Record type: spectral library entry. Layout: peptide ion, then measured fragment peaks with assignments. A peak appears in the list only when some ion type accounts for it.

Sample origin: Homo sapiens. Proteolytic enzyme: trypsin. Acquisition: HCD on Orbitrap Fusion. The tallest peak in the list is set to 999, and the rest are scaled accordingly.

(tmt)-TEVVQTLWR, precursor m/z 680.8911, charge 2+
<pre>
158.092/128 = y1-NH3
159.092/327 = imm W
175.118/999 = y1
230.169/874 = cleaved tag
303.222/113 = a1
331.216/135 = b1
344.171/218 = y2-NH3
361.200/57 = y2
432.261/50 = a2
460.259/320 = b2
559.328/327 = b3
575.326/89 = y4
658.398/257 = b4
671.883/83 = precursor-H2O 2+
672.373/101 = precursor-NH3 2+
703.381/59 = y5
786.455/292 = b5
802.457/88 = y6
869.492/168 = b6-H2O
887.493/287 = b6
901.523/230 = y7
982.575/71 = b7-H2O
1000.573/82 = b7
1030.556/240 = y8
</pre>
Estimated probability: 0.99